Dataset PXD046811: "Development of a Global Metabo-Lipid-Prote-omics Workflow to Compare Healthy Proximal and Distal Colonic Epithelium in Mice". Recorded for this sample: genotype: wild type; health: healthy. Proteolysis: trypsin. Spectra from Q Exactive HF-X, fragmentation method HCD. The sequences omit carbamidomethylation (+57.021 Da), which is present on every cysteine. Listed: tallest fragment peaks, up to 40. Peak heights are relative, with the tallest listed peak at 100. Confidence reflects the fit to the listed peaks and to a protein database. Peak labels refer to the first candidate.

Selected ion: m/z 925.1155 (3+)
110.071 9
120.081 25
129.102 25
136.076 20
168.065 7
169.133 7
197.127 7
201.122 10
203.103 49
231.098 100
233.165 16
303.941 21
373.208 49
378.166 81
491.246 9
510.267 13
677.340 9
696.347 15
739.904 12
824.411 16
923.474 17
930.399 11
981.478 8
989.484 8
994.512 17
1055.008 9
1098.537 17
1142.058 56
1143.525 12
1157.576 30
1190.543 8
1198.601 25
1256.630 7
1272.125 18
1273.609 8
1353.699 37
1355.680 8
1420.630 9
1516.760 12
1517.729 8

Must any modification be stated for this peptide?
Negative.

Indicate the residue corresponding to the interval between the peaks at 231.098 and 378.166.
Difference 147.068, in line with phenylalanine (F) (residue mass 147.068).

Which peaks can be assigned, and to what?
{"373.208": "y3 +PEK", "510.267": "y4 +H", "696.347": "y5 +W", "824.411": "y6 +Q", "923.474": "y7 +V", "994.512": "y8 +A", "1157.576": "y9 +Y", "1256.630": "y10 +V", "1353.699": "y11 +P", "1516.760": "y12 +Y", "989.484": "y16^2", "1055.008": "y17^2 +M", "1098.537": "y18^2 +S", "1142.058": "y19^2 +S", "1198.601": "y20^2 +I", "1272.125": "y21^2 +F", "231.098": "b2 +TE", "378.166": "b3 +F", "491.246": "b4 +I", "1420.630": "b12", "129.102": "y1-H2O", "203.103": "a2", "169.133": "internal PV-CO", "197.127": "internal PV", "201.122": "internal IS", "110.071": "imm. H", "120.081": "imm. F", "136.076": "imm. Y"}

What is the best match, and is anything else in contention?
TEFISSMEGFKYPVYAVQWHPEK, very strong

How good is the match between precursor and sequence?
The calculated m/z equals 925.1159; accordingly, the error equals -0.4 ppm.

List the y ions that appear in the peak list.
y3, y4, y5, y6, y7, y8, y9, y10, y11, y12, y16, y17, y18, y19, y20 and y21.

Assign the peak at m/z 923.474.
The peak at m/z 923.474 comes from y7, that is, the last 7 residues (VQWHPEK), charge 1+.